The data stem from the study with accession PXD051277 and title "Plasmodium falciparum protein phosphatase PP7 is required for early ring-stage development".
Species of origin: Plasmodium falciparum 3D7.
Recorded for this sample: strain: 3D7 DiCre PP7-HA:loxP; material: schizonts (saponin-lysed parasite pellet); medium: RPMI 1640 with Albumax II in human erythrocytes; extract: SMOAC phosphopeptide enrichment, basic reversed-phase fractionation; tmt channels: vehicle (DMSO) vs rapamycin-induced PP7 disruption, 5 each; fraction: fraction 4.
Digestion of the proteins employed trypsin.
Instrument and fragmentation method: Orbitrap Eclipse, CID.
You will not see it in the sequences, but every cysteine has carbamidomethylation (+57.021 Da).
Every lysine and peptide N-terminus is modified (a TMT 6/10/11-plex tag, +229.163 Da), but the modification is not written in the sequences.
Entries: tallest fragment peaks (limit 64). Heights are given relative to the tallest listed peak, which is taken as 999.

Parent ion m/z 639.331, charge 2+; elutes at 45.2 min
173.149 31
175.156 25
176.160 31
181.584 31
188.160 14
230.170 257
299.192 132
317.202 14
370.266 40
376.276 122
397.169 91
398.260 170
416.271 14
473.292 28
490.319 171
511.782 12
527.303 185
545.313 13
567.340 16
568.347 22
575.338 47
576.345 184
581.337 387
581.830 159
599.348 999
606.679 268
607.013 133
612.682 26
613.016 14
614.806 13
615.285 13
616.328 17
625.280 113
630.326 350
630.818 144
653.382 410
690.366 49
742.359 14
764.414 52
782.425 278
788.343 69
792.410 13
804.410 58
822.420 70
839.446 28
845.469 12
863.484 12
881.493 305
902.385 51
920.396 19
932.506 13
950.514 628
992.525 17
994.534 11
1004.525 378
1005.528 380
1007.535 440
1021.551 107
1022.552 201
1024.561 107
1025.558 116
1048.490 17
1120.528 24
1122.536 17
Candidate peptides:
1) S[Phospho]LDYGGK 0.70
2) something else 0.30
Observed mass: 1276.647 Da
Peaks accounted for:
tag ion 230.170
y1 376.276
b1 397.169
y2-NH3 416.271
y3-NH3 473.292
y3 490.319
b3-H3PO4 527.303
b3 625.280
parent-H2O++ 630.326
parent-NH3++ 630.818
y4 653.382
b4-H3PO4 690.366
b4 788.343
b6-H3PO4 804.410
y6-H2O 863.484
y6 881.493
b6 902.385